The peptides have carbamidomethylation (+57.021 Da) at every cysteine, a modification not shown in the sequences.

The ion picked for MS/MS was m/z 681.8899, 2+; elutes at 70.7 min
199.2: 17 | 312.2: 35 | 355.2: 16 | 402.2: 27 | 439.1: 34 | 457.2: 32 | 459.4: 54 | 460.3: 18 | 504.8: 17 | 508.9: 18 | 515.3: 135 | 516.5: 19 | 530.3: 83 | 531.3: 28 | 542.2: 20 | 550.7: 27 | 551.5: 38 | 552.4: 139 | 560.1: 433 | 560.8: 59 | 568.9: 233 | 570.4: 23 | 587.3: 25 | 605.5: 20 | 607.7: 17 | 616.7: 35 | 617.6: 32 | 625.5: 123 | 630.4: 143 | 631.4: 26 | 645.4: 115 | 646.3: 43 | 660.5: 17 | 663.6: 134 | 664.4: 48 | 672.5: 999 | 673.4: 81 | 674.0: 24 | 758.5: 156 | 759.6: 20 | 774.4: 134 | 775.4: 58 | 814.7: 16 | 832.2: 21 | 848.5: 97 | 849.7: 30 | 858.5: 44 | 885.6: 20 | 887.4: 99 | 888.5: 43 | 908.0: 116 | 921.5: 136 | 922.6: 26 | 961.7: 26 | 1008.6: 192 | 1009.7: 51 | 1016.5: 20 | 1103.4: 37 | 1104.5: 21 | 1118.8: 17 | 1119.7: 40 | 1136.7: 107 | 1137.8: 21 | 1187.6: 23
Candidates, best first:
#1 IIQSYKDIINR (99%)
Modified residues: none; Monoisotopic mass: 1361.7667 Da; Cleavages seen: 8 of 10; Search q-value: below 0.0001; Protein: Capsular polysaccharide synthesis enzyme CapG (capG, A0A0H3K5M7); Position in protein: 359-369; Taxon: Staphylococcus aureus; Measured neutral mass: 1361.765 Da; Stretches of unproven order: I9-R11
Matched peaks: y3+ at 402.2 | y4+ at 515.3 | y5+ at 630.4 | y6+ at 758.5 | y7+ at 921.5 | y8+ at 1008.6 | y9+ at 1136.7 | y9++ at 568.9 | y10++ at 625.5 | b5+ at 605.5 | b7+ at 848.5 | b8+ at 961.7 | y9-H2O++ at 560.1 | b5-H2O+ at 587.3 | precursor-H2O++ at 672.5 | y4+ M+1 at 516.5 | y5+ M+1 at 631.4 | y6+ M+1 at 759.6 | b7+ M+1 at 849.7 | y7+ M+1 at 922.6 | y8+ M+1 at 1009.7 | y9+ M+1 at 1137.8

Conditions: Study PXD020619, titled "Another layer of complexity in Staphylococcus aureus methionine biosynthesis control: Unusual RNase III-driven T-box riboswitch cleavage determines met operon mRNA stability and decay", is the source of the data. Taxonomy: Staphylococcus aureus subsp. aureus str. Newman. Digestion was done with trypsin. The fragmentation method was CID. MS2 resolution: low (0.5 m/z tolerance).